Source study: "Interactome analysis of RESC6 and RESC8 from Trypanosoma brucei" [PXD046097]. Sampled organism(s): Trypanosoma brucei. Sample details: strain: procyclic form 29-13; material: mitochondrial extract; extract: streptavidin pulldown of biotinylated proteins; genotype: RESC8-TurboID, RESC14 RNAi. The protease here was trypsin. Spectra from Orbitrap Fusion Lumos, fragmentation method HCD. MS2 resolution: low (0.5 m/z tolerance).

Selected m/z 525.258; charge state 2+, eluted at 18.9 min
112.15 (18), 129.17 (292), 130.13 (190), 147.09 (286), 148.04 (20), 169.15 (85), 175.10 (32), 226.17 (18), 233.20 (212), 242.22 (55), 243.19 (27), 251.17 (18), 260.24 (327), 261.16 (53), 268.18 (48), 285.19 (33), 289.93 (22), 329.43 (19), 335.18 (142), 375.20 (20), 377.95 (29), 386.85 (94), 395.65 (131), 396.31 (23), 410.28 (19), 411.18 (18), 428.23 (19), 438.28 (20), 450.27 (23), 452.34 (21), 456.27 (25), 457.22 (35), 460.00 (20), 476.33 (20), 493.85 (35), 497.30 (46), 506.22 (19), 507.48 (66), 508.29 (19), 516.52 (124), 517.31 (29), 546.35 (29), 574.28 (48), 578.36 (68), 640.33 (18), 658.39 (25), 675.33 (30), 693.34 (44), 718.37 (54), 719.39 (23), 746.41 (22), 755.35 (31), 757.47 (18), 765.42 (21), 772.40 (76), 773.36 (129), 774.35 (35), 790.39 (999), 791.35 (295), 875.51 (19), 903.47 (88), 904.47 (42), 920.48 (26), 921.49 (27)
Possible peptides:
- QRC[Carbamidomethyl]ETDLK - confident
Calculated mass: 1048.4971 Da
Explained intensity: 65%
Backbone bonds with an ion: 6 of 7
Source protein: 73 kDa paraflagellar rod protein (PFRC, Q26789)
Taxon: Trypanosoma brucei
Precursor neutral mass: 1048.501 Da
Residues whose order the peaks leave open: C3-E4
Interpreted peaks:
112.15 18 ?
129.17 292 y1-H2O
130.13 190 ?
147.09 286 y1
148.04 20 ?
169.15 85 ?
175.10 32 ?
226.17 18 ?
233.20 212 ?
242.22 55 y2-H2O
243.19 27 ?
251.17 18 ?
260.24 327 y2
261.16 53 ?
268.18 48 b2-NH3
285.19 33 b2
289.93 22 ?
329.43 19 ?
335.18 142 ?
375.20 20 y3
377.95 29 ?
386.85 94 b6-H2O++
395.65 131 b6++
396.31 23 ?
410.28 19 ?
411.18 18 ?
428.23 19 b3-NH3
438.28 20 ?
450.27 23 ?
452.34 21 ?
456.27 25 ?
457.22 35 ?
460.00 20 ?
476.33 20 ?
493.85 35 ?
497.30 46 ?
506.22 19 ?
507.48 66 ?
508.29 19 ?
516.52 124 parent-H2O++
517.31 29 ?
546.35 29 ?
574.28 48 b4
578.36 68 ?
640.33 18 ?
658.39 25 b5-NH3
675.33 30 b5
693.34 44 ?
718.37 54 ?
719.39 23 ?
746.41 22 ?
755.35 31 ?
757.47 18 ?
765.42 21 y6
772.40 76 b6-H2O
773.36 129 b6-NH3
774.35 35 b6-NH3 iso1
790.39 999 b6
791.35 295 b6 iso1
875.51 19 ?
903.47 88 b7
904.47 42 ?
920.48 26 ?
921.49 27 y7